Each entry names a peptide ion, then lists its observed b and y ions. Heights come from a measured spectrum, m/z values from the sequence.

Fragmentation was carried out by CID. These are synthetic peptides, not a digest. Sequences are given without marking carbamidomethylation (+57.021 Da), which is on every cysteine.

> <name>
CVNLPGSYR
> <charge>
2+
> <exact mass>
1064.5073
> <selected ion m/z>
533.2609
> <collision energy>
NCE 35
175.119 : 3 y_1
260.106 : 19 b_2
290.148 : 2 y_5^2+
338.182 : 4 y_2
374.149 : 23 b_3
425.214 : 3 y_3
453.246 : 2 y_8^2+
482.236 : 5 y_4
487.233 : 51 b_4
579.289 : 100 y_5
584.286 : 1 b_5
641.308 : 3 b_6
692.373 : 13 y_6
728.340 : 2 b_7
806.416 : 58 y_7
891.403 : 2 b_8
905.484 : 1 y_8
//

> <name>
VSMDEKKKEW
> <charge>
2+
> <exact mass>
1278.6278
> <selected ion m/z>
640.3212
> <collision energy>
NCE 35
187.108 : 2 b_2
205.097 : 5 y_1
318.148 : 1 b_3
334.140 : 10 y_2
359.716 : 1 y_5^2+
409.707 : 1 b_7^2+
424.237 : 6 y_6^2+
433.175 : 11 b_4
462.235 : 19 y_3
473.755 : 13 b_8^2+
481.751 : 9 y_7^2+
538.276 : 82 b_9^2+
547.271 : 99 y_8^2+
562.218 : 5 b_5
590.330 : 14 y_4
590.787 : 100 y_9^2+
690.313 : 7 b_6
718.425 : 21 y_5
818.408 : 19 b_7
847.467 : 24 y_6
946.503 : 25 b_8
962.494 : 15 y_7
1075.545 : 9 b_9
1093.535 : 16 y_8
1180.567 : 2 y_9
//

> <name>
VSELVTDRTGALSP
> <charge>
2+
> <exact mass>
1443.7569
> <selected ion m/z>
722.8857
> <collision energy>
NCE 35
203.103 : 1 y_2
316.150 : 1 b_3
316.187 : 1 y_3
387.224 : 1 y_4
429.234 : 2 b_4
444.245 : 1 y_5
459.238 : 1 y_9^2+
501.267 : 1 b_9^2+
528.303 : 5 b_5
545.293 : 1 y_6
565.296 : 6 b_11^2+
565.314 : 6 y_11^2+
621.838 : 14 b_12^2+
629.350 : 7 b_6
629.836 : 7 y_12^2+
665.354 : 100 b_13^2+
673.352 : 1 y_13^2+
701.394 : 6 y_7
744.377 : 1 b_7
816.421 : 3 y_8
900.479 : 5 b_8
917.469 : 8 y_9
1001.526 : 4 b_9
1016.537 : 2 y_10
1058.548 : 4 b_10
1129.585 : 7 b_11
1129.621 : 7 y_11
1242.669 : 40 b_12
1258.664 : 1 y_12
1329.701 : 12 b_13
//

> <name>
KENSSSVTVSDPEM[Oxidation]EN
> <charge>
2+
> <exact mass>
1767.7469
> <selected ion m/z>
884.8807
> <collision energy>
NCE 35
258.145 : 1 b_2
262.103 : 1 y_2
372.188 : 1 b_3
409.139 : 4 y_3
417.204 : 1 b_8^2+
459.220 : 1 b_4
510.254 : 1 b_10^2+
538.181 : 1 y_4
546.252 : 2 b_5
616.294 : 1 b_12^2+
633.284 : 3 b_6
635.234 : 54 y_5
680.815 : 1 b_13^2+
732.352 : 42 b_7
750.261 : 20 y_6
754.333 : 2 b_14^2+
818.854 : 16 b_15^2+
833.400 : 20 b_8
837.293 : 77 y_7
932.468 : 100 b_9
936.362 : 16 y_8
1019.500 : 23 b_10
1037.409 : 40 y_9
1134.527 : 49 b_11
1136.478 : 5 y_10
1223.510 : 3 y_11
1231.580 : 1 b_12
1310.542 : 1 y_12
1360.623 : 4 b_13
1397.574 : 1 y_13
1507.658 : 3 b_14
1511.617 : 1 y_14
1636.701 : 1 b_15
1640.659 : 1 y_15
//

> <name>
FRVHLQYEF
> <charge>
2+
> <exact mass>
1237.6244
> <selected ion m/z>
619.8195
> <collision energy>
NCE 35
295.129 : 3 y_2
304.177 : 3 b_2
327.198 : 8 b_5^2+
391.227 : 12 b_6^2+
403.245 : 4 b_3
458.192 : 13 y_3
468.235 : 3 y_7^2+
472.759 : 44 b_7^2+
537.280 : 100 b_8^2+
540.304 : 17 b_4
546.285 : 14 y_8^2+
586.251 : 8 y_4
653.388 : 18 b_5
699.335 : 4 y_5
781.447 : 30 b_6
836.394 : 3 y_6
935.462 : 3 y_7
944.510 : 13 b_7
1073.553 : 5 b_8
1091.563 : 1 y_8
//

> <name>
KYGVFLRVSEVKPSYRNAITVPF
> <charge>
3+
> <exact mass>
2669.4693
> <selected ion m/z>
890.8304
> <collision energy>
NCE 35
263.139 : 6 y_2
292.166 : 1 b_2
298.166 : 1 b_5^2+
349.187 : 1 b_3
362.207 : 1 y_3
432.758 : 1 b_7^2+
448.255 : 1 b_4
459.264 : 1 y_8^2+
463.255 : 1 y_4
482.292 : 1 b_8^2+
525.808 : 1 b_9^2+
576.339 : 1 y_5
584.311 : 1 y_10^2+
590.330 : 1 b_10^2+
595.324 : 1 b_5
632.838 : 1 y_11^2+
639.864 : 3 b_11^2+
647.376 : 1 y_6
696.885 : 1 y_12^2+
703.911 : 7 b_12^2+
708.408 : 1 b_6
746.420 : 2 y_13^2+
752.438 : 1 b_13^2+
761.419 : 1 y_7
795.954 : 1 b_14^2+
854.457 : 1 y_15^2+
864.509 : 1 b_7
877.485 : 1 b_15^2+
917.520 : 1 y_8
955.536 : 1 b_16^2+
963.577 : 1 b_8
982.042 : 1 y_17^2+
1012.557 : 1 b_17^2+
1038.584 : 1 y_18^2+
1048.076 : 1 b_18^2+
1050.609 : 1 b_9
1080.584 : 1 y_9
1104.618 : 7 b_19^2+
1112.118 : 1 y_19^2+
1155.142 : 4 b_20^2+
1161.652 : 1 y_20^2+
1167.616 : 1 y_10
1179.652 : 3 b_10
1204.676 : 100 b_21^2+
1264.668 : 6 y_11
1271.694 : 3 y_22^2+
1278.720 : 2 b_11
1392.763 : 1 y_12
1406.815 : 1 b_12
1491.832 : 1 y_13
1503.868 : 1 b_13
1620.874 : 1 y_14
1707.906 : 1 y_15
1753.964 : 1 b_15
//

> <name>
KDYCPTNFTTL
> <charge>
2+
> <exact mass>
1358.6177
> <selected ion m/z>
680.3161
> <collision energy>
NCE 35
233.150 : 26 y_2
244.129 : 6 b_2
334.197 : 9 y_3
383.165 : 1 b_6^2+
407.193 : 9 b_3
440.187 : 13 b_7^2+
481.266 : 14 y_4
513.721 : 6 b_8^2+
564.245 : 15 b_9^2+
567.223 : 99 b_4
595.309 : 9 y_5
614.769 : 100 b_10^2+
664.276 : 14 b_5
696.356 : 14 y_6
765.324 : 18 b_6
793.409 : 90 y_7
879.367 : 21 b_7
953.440 : 21 y_8
1026.435 : 36 b_8
1116.503 : 6 y_9
1127.483 : 68 b_9
1228.530 : 6 b_10
1231.530 : 8 y_10
//

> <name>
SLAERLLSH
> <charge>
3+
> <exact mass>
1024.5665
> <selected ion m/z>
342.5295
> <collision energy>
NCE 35
122.058 : 1 y_2^2+
156.077 : 1 y_1
178.600 : 1 y_3^2+
201.123 : 11 b_2
235.142 : 1 y_4^2+
243.109 : 1 y_2
272.160 : 1 b_3
279.156 : 1 b_5^2+
313.193 : 1 y_5^2+
335.698 : 1 b_6^2+
356.193 : 1 y_3
377.714 : 2 y_6^2+
392.240 : 1 b_7^2+
401.203 : 1 b_4
413.233 : 100 y_7^2+
469.775 : 2 y_8^2+
557.304 : 1 b_5
625.378 : 1 y_5
670.388 : 1 b_6
783.472 : 1 b_7
//

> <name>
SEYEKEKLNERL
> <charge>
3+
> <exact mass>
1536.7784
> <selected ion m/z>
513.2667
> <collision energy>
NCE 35
209.126 : 1 y_3^2+
217.082 : 13 b_2
266.148 : 1 y_4^2+
288.203 : 2 y_2
319.145 : 1 b_5^2+
322.690 : 2 y_5^2+
380.145 : 3 b_3
383.666 : 1 b_6^2+
386.737 : 3 y_6^2+
417.246 : 3 y_3
447.714 : 3 b_7^2+
451.259 : 3 y_7^2+
504.256 : 11 b_8^2+
509.188 : 1 b_4
515.306 : 1 y_8^2+
531.289 : 13 y_4
561.277 : 1 b_9^2+
579.828 : 20 y_9^2+
625.799 : 1 b_10^2+
637.283 : 1 b_5
644.373 : 11 y_5
661.359 : 100 y_10^2+
703.849 : 1 b_11^2+
725.880 : 5 y_11^2+
766.325 : 2 b_6
772.468 : 3 y_6
894.420 : 2 b_7
901.510 : 3 y_7
1007.504 : 1 b_8
1029.605 : 1 y_8
1158.648 : 1 y_9
//